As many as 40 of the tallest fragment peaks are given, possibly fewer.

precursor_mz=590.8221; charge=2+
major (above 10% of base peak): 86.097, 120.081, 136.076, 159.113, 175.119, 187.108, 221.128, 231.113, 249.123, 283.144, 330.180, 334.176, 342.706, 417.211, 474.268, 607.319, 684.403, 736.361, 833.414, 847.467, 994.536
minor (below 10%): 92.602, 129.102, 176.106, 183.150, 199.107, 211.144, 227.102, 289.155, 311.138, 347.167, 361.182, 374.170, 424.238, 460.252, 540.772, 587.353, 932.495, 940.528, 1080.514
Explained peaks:
175.119	y1+ +R
361.182	y3+ +GE
474.268	y4+ +L
587.353	y5+ +I
684.403	y6+ +P
342.706	y6++
847.467	y7+ +Y
424.238	y7++
994.536	y8+ +F
187.108	b2+ +SV
334.176	b3+ +F
159.113	a2+
183.150	int. PI-CO
211.144	int. PI
283.144	int. FY-CO
311.138	int. FY
86.097	imm L/I
120.081	imm F
136.076	imm Y
Possible sequences: {"SVFYPILGER": "secure, 99%"}
Mods: none
Calculated monoisotopic mass: 1179.6288 Da
Share of listed intensity explained: 61%
Backbone bonds with an ion: 7 of 9
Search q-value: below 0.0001
Protein match: Choline/carnitine/betaine transporter (Pden_3038, A1B6H7)
Protein's organism: Paracoccus denitrificans
Neutral mass: 1179.630 Da
Likely also present: FTVPEFIGDR/2 at m/z 590.80, with b2+ 249.123, y3+ 347.167, y4+ 460.252, y5+ 607.319, y6+ 736.361, y7+ 833.414

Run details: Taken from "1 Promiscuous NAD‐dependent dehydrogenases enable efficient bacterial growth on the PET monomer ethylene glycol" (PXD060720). The origin of the sample is Paracoccus denitrificans SD1. The sample: material: cells. Proteins were proteolysed with trypsin. Instrument: Orbitrap Exploris 480, HCD.